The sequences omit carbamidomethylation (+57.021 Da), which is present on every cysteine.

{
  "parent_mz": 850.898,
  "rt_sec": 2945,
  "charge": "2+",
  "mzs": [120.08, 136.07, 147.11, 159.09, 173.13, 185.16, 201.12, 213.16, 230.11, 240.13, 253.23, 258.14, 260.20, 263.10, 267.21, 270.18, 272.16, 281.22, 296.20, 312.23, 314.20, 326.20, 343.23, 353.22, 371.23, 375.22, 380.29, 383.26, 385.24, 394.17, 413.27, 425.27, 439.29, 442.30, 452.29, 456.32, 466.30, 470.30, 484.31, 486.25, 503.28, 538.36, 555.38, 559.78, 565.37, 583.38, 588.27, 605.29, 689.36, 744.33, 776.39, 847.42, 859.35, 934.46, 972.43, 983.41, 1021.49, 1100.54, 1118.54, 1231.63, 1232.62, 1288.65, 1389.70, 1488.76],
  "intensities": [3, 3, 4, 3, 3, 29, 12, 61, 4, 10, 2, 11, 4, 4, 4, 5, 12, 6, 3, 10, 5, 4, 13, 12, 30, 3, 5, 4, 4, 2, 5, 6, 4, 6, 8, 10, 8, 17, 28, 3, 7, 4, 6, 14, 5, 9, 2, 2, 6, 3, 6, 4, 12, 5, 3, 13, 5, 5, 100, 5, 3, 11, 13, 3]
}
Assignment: FDITQIPDVYDSCK 0.90
Modifications: only the fixed ones | Formula: C75H113N17O26S | Calculated monoisotopic mass: 1699.7763 Da | Bonds covered: 5 of 13 | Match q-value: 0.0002 | Measured neutral mass: 1699.781 Da | Stretches of unproven order: F1-D2, I3-Q5, P7-D11, S12-C13
Ions assigned: 147.11 y1, 394.17 y3, 983.41 y8, 263.10 b2, 605.29 b5, 120.08 Imm-F, 136.07 Imm-Y

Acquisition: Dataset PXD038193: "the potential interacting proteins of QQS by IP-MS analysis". The sample analysed here came from Arabidopsis thaliana. The sample: material: anthers; time: flower stage 12-15; genotype: QQS overexpression (35S:QQS-GFP); extract: anti-GFP immunoprecipitation. The enzyme used for digestion was trypsin. Mass spectrometer LTQ, fragmentation HCD.